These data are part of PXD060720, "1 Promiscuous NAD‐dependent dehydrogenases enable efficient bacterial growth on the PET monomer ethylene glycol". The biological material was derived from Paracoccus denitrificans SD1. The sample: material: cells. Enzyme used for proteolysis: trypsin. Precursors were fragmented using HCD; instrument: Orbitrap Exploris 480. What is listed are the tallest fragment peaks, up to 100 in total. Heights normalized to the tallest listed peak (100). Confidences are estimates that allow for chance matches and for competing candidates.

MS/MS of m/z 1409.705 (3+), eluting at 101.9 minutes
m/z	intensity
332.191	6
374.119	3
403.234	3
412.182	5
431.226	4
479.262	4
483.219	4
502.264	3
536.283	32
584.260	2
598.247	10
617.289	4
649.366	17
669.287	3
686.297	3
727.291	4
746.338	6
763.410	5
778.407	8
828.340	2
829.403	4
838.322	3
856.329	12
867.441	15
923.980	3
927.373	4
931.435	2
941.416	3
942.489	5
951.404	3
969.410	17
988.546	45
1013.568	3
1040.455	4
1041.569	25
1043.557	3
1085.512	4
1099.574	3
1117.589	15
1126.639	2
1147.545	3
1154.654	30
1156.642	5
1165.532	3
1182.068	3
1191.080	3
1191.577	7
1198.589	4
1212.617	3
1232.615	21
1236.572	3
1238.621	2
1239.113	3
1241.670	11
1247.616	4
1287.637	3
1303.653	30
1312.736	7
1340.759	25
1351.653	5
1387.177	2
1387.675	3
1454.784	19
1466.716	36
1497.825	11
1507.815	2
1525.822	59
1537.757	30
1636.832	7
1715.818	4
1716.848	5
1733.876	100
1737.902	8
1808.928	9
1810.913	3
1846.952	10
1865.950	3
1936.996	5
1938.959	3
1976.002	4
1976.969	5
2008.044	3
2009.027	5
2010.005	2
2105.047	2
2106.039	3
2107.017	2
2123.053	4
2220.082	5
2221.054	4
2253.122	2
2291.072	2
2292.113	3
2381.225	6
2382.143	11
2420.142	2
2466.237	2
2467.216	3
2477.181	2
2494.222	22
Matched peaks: {"332.191": "y3", "479.262": "y4", "536.283": "y5", "649.366": "y6", "778.407": "y7", "988.546": "y9", "1117.589": "y10", "1232.615": "y11", "1303.653": "y12", "1466.716": "y13", "1537.757": "y14", "1636.832": "y15", "1733.876": "y16", "867.441": "y16^2", "1846.952": "y17", "923.980": "y17^2", "1976.002": "y18", "2105.047": "y19", "2220.082": "y20", "2291.072": "y21", "1351.653": "y26^2", "1387.177": "y27^2", "829.403": "b7", "942.489": "b8", "1041.569": "b9", "1154.654": "b10", "1241.670": "b11", "1340.759": "b12", "1454.784": "b13", "1525.822": "b14", "763.410": "b14^2", "1737.902": "b16", "1808.928": "b17", "1865.950": "b18", "1936.996": "b19", "2008.044": "b20", "2123.053": "b21", "1191.080": "b23^2", "2494.222": "b24", "1247.616": "b24^2", "1099.574": "y10-H2O", "1716.848": "y16-NH3", "1507.815": "b14-H2O", "2106.039": "b21-NH3", "1182.068": "b23-H2O^2", "2477.181": "b24-NH3", "1238.621": "b24-H2O^2", "1239.113": "b24-NH3^2", "1287.637": "b25-NH3^2", "1013.568": "a9", "1126.639": "a10", "1497.825": "a14", "2466.237": "a24", "374.119": "internal-DEE", "412.182": "internal-PDAGA", "431.226": "internal-PVAY", "483.219": "internal-PDAGAA", "502.264": "internal-PVAYA", "617.289": "internal-PVAYAD", "1191.577": "b23^2 isotope", "1387.675": "y27^2 isotope"}
Candidate: LSLDEDRLVLSVNAPDAGAADEELPVAYADEPLEIGFNAK
Assignment confidence: very high, 99%
PTMs: none
Molecular formula: C186H292N46O66
Theoretical neutral mass: 4226.0907 Da
Bond coverage: 29 of 39
Taxon: Paracoccus denitrificans
Order not fixed by the main ion series: L1-R7, P15-D16, P32-L33, N38-K40